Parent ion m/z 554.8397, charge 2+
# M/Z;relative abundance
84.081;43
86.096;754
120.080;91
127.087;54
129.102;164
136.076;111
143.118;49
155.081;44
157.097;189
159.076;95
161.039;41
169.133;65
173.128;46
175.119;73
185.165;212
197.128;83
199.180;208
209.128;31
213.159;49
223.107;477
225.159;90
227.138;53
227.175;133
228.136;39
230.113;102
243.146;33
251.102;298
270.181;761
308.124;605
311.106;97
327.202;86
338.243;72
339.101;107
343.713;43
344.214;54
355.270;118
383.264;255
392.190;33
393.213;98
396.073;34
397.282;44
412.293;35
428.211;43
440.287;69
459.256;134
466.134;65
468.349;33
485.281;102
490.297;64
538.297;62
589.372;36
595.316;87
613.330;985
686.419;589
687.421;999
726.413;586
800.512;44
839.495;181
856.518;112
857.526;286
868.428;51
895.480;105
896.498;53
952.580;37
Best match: GVLLIGPPGTGK, probability 90%
Modified residues: none
Molecular formula: C51H89N13O14
Calculated mass: 1107.6652 Da
Backbone bonds with an ion: 5 of 11
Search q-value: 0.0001
Peak assignments: {"613.330": "y7", "270.181": "b3", "86.096": "imm L/I", "726.413": "y8", "383.264": "b4", "157.097": "b2", "839.495": "y9", "129.102": "a2", "459.256": "y5", "355.270": "a4", "595.316": "y7-H2O", "538.297": "y6-H2O", "397.282": "int. LLIG", "84.081": "imm K-NH3", "952.580": "y10"}
Likely interfering peptide: SYGLPVITTR, 2+, precursor 553.81. Ions: y1 175.119, b2 251.102, b3 308.124, y4 490.297, y6 686.419, y8 856.518

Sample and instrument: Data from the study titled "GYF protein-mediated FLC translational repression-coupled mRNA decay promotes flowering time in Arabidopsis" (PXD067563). The biological material was derived from Arabidopsis thaliana. Sample conditions: material: seedlings; time: 1 week old; genotype: wild type; treatment: GFP-Trap pull-down; extract: GFP-Trap immunoprecipitate, on-bead digest. Protease for the digest: trypsin. Mass spectrometer Orbitrap Eclipse, fragmentation HCD.